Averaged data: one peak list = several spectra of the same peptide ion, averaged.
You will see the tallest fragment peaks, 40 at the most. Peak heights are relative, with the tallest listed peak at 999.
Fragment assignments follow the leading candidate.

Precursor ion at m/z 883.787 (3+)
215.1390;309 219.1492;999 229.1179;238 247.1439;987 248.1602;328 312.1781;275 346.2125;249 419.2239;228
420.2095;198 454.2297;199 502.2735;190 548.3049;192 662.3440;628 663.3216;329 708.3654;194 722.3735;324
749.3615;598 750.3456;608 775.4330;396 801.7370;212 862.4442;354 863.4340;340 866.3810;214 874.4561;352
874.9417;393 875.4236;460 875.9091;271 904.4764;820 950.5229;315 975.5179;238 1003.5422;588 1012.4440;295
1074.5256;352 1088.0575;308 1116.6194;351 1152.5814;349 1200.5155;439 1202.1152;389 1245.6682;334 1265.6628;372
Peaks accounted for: 312.18 -> y2 +HR, 548.30 -> y4 +HV, 662.34 -> y5 +N, 775.43 -> y6 +I, 904.48 -> y7 +E, 1003.54 -> y8 +V, 502.27 -> y8++, 1116.62 -> y9 +L, 1245.67 -> y10 +E, 950.52 -> y17++, 1088.06 -> y19++ +C(cam)D, 1152.58 -> y20++ +E, 1202.12 -> y21++ +V, 801.74 -> y21+++, 247.14 -> b2 +FV, 346.21 -> b3 +V, 219.15 -> a2, 229.12 -> int VE
Ranking:
#1 FVVEC(cam)DGEKAGLVELVEINHVHR, 99%
Formula: C116H185N33O36S; Intensity explained: 51%; Protein match: Spermidine N(1)-acetyltransferase (speG, P0A951)

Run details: Source organism: Escherichia coli. Precursor fragmentation: HCD.